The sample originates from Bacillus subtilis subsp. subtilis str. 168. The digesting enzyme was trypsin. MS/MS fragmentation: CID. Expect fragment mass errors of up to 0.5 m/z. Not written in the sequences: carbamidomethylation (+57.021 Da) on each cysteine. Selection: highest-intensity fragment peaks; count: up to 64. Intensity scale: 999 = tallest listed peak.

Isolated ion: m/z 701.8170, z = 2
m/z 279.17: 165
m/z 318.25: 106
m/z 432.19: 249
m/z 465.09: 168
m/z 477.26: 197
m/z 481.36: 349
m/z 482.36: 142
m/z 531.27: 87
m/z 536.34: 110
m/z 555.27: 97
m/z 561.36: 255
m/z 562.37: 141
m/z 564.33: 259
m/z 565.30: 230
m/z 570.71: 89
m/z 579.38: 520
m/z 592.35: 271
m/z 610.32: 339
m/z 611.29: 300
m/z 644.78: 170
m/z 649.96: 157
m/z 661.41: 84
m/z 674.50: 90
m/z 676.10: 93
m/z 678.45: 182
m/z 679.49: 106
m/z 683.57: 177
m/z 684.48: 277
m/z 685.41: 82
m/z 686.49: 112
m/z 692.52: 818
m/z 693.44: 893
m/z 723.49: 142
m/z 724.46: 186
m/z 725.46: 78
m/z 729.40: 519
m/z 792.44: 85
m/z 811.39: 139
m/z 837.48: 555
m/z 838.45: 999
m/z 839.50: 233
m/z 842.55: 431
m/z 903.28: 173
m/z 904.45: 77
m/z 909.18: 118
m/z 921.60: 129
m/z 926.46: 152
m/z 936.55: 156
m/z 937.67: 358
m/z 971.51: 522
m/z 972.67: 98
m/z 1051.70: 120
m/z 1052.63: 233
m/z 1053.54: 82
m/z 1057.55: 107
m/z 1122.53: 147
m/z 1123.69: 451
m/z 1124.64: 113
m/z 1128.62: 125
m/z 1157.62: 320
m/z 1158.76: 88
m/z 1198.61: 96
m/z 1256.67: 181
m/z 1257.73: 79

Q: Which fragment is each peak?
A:
477.26 y4
592.35 y5
729.40 y6
842.55 y7
971.51 y8
1157.62 y9
579.38 y9^2+
432.19 b3
561.36 b4
674.50 b5
811.39 b6
926.46 b7
1057.55 b8
1128.62 b9
1256.67 b10
692.52 prec-18^2+
972.67 y8 isotope
1158.76 y9 isotope
1257.73 b10 isotope

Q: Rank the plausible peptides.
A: NMWEIHDMAQK
Estimated probability: 99%
Other contenders: none close

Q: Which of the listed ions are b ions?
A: b3, b4, b5, b6, b7, b8, b9 and b10.

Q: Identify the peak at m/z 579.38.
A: m/z 579.38 is y9^2+: the last 9 residues (WEIHDMAQK), charge 2+.

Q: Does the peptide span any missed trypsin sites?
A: No.